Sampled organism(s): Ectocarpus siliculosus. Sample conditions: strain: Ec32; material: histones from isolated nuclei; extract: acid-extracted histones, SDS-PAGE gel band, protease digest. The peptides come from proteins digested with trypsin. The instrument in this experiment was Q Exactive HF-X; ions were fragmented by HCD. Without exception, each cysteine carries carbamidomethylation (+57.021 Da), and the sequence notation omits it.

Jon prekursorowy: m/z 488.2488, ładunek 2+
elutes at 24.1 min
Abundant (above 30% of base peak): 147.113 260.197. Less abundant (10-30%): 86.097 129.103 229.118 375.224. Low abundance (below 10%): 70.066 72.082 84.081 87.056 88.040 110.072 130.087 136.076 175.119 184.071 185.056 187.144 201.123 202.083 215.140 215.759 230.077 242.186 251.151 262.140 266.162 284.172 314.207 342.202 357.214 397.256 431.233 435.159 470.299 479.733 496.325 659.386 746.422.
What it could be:
* NDSYVLHK, 0.99
Calculated monoisotopic mass: 974.4821 Da | Bonds covered: 6 of 7 | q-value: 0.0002 | Source protein: AAA+ ATPase domain-containing protein (Esi_0031_0072, D8LKV9) | Neutral mass: 974.483 Da | Order not fixed by the main ion series: N1-D2
Fragment annotation: 147.113 y(1), 284.172 y(2), 397.256 y(3), 496.325 y(4), 659.386 y(5), 746.422 y(6), 230.077 b(2), 129.103 y(1)-H2O, 130.087 y(1)-NH3, 266.162 y(2)-H2O, 87.056 a(1), 202.083 a(2), 479.733 p-NH3^2, 72.082 imm. V, 84.081 imm. K-NH3, 86.097 imm. L/I, 88.040 imm. D, 110.072 imm. H, 136.076 imm. Y